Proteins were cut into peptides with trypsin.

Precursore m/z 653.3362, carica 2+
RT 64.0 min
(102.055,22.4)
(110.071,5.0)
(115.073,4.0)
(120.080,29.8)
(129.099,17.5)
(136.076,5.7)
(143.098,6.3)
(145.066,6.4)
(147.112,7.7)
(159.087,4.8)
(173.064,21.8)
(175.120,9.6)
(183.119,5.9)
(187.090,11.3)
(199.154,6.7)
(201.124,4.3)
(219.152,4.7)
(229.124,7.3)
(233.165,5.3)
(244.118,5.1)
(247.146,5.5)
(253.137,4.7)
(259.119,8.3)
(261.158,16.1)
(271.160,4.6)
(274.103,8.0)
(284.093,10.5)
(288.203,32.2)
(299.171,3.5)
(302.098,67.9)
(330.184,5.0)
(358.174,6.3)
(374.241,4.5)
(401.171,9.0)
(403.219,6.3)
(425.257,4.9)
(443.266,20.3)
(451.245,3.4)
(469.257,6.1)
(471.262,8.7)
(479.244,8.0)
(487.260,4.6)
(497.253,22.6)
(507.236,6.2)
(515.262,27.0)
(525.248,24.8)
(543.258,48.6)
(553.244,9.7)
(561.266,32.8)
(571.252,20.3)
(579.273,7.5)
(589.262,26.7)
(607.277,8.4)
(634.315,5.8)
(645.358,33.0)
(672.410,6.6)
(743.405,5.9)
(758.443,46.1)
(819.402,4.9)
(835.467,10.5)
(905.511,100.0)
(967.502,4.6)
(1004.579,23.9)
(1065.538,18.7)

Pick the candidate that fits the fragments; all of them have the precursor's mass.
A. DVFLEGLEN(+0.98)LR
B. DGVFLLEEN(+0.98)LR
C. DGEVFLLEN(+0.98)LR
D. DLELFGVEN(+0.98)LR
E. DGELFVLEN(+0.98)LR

The answer is C.

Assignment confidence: firm, 98%
Fragment annotation: 175.120 y1, 288.203 y2, 645.358 y5, 758.443 y6, 905.511 y7, 1004.579 y8, 302.098 b3, 401.171 b4, 274.103 a3, 102.055 imm. E, 120.080 imm. F